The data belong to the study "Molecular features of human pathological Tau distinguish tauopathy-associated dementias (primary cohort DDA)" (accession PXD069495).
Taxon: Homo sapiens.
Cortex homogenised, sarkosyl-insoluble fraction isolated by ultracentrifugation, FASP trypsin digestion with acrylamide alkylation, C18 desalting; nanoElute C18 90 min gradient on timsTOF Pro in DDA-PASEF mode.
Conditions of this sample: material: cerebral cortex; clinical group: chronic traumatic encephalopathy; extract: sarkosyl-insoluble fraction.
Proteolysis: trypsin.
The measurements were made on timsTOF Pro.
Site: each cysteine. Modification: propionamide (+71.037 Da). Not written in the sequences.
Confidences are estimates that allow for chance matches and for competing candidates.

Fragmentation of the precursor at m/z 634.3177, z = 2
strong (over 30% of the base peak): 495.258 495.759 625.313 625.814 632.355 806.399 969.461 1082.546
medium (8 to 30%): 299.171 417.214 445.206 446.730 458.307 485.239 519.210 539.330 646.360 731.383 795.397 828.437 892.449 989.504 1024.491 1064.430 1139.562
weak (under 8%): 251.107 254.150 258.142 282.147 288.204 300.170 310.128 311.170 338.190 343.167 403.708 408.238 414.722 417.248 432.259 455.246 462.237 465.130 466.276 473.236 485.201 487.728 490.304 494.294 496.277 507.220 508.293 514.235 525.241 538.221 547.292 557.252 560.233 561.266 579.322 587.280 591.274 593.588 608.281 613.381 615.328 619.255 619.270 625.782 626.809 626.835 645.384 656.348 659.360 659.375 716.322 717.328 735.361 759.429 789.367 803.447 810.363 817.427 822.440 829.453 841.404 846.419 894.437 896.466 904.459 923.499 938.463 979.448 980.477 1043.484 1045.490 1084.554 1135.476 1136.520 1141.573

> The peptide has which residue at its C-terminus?
The residue is arginine (R).

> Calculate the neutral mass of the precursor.
1266.621 Da, i.e. (m/z − 1.00728) × 2.

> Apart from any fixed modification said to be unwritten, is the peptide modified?
No, there is none to report.

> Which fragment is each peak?
y2 +LR	288.204
y4 +GL	458.307
y5 +C	632.355
y6 +C	806.399
y6++	403.708
y7 +Y	969.461
y7++	485.239
y8 +I	1082.546
y9 +G	1139.562
b3 +QGI	299.171
b4 +Y	462.237
y5-NH3	615.328
y6-NH3	789.367
b3-NH3	282.147
b4-NH3	445.206
b5-NH3	619.255
precursor-H2O++	625.313
precursor-NH3++	625.814

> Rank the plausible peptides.
QGIYCCGLLR - almost certain, 99%
Looks chimeric with: LESDYEILER [z=2] - y3 417.248, y5 659.375, y6 822.440, y8 1024.491